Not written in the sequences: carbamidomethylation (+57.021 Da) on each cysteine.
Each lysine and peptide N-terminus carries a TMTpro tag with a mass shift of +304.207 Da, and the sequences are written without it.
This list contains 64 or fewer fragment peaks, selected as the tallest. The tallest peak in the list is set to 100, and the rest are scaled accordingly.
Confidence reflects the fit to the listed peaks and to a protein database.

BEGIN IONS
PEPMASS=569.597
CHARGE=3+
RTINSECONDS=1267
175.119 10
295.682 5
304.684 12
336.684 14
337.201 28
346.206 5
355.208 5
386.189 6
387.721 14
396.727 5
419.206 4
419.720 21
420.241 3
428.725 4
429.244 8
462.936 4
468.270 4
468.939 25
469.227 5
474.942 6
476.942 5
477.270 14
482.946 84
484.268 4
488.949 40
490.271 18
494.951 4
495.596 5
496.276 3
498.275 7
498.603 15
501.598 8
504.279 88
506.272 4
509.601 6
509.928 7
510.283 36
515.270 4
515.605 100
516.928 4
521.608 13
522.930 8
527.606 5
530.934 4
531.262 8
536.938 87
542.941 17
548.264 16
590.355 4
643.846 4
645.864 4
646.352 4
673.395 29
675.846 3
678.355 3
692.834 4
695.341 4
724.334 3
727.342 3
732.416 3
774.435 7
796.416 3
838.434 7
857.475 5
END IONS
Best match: RET[+79.9663]PS[+79.9663]PRPM[+15.9949]R
How sure: 0.95
PTMs: phosphorylation on T3, phosphorylation on S5 and oxidation on M9 | Backbone bonds with an ion: 5 of 9 | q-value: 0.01 | From protein: Serine/arginine repetitive matrix protein 2 (SRRM2, Q9UQ35) | Order not fixed by the main ion series: R1-E2, P4-S5, P6-R7, P8-M9
Labelled peaks: 175.12 is y1, 419.21 is y3, 336.68 is y5++, 590.36 is b2, 295.68 is b2++, 386.19 is b3++, 355.21 is y3-CH4SO, 304.68 is y5-CH4SO++, 838.43 is y7-H3PO4, 419.72 is y7-H3PO4++, 673.40 is b3-H3PO4, 337.20 is b3-H3PO4++, 469.23 is b5-H3PO4++, 536.94 is parent-H3PO4+++, 548.26 is parent-CH4SO+++

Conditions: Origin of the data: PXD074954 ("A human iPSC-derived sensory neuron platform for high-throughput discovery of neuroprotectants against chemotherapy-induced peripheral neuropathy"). Sampled organism(s): Homo sapiens. Conditions of this sample: run type: fraction series; extract: Fe-NTA phosphopeptide enrichment; fraction: 17. Proteins were digested with trypsin. MS/MS on Orbitrap Ascend, fragmentation by HCD.